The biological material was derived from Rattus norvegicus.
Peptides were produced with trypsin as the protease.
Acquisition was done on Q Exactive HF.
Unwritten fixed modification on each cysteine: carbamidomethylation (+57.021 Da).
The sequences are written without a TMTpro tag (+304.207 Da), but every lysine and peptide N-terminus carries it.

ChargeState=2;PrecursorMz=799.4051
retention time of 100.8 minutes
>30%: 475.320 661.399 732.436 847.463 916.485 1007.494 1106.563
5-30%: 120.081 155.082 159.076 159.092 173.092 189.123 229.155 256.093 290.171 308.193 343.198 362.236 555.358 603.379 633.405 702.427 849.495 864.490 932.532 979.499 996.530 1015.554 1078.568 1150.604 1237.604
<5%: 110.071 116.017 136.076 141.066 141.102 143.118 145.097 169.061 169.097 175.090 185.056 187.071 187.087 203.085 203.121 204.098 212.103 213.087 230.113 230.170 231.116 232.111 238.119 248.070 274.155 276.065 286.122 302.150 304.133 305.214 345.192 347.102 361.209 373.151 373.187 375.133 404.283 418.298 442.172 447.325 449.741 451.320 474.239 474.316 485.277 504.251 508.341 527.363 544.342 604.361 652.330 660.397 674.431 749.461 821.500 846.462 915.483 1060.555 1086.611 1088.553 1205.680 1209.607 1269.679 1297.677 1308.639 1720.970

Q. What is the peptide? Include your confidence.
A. GLWADCVMATGL
Confidence in the match: secure
Competing matches: none

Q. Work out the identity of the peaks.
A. 189.123 (y2 +GL) | 290.171 (y3 +T) | 361.209 (y4 +A) | 362.236 (b1 +G) | 475.320 (b2 +L) | 661.399 (b3 +W) | 732.436 (b4 +A) | 847.463 (b5 +D) | 1007.494 (b6 +C) | 1106.563 (b7 +V) | 1237.604 (b8 +M) | 1308.639 (b9 +A) | 343.198 (y4-H2O) | 474.239 (y5-H2O) | 1088.553 (b7-H2O) | 447.325 (a2) | 633.405 (a3) | 979.499 (a6) | 1078.568 (a7) | 1209.607 (a8) | 141.066 (internal TG-H2O) | 145.097 (internal AT-CO) | 155.082 (internal AT-H2O) | 159.076 (internal TG) | 173.092 (internal AT) | 175.090 (internal MA-CO) | 187.071 (internal AD) | 203.085 (internal MA) | 203.121 (internal VM-CO) | 212.103 (internal ATG-H2O) | 230.113 (internal ATG) | 231.116 (internal VM) | 248.070 (internal DC-CO) | 276.065 (internal DC) | 286.122 (internal MAT-H2O) | 304.133 (internal MAT) | 347.102 (internal ADC) | 373.151 (internal WAD) | 375.133 (internal DCV) | 159.092 (imm(W)) | 305.214 (cleaved tag)

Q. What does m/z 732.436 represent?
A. That's b4 at m/z 732.436, in other words the first 4 residues (GLWA), charge 1+.

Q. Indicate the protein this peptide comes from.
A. Claudin-11 (Cldn11, Q99P82), residues 51 to 62; the same sequence is also encoded elsewhere (other genes: 1).

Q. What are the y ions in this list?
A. y2, y3 and y4.

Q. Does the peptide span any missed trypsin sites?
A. Missed sites: 0.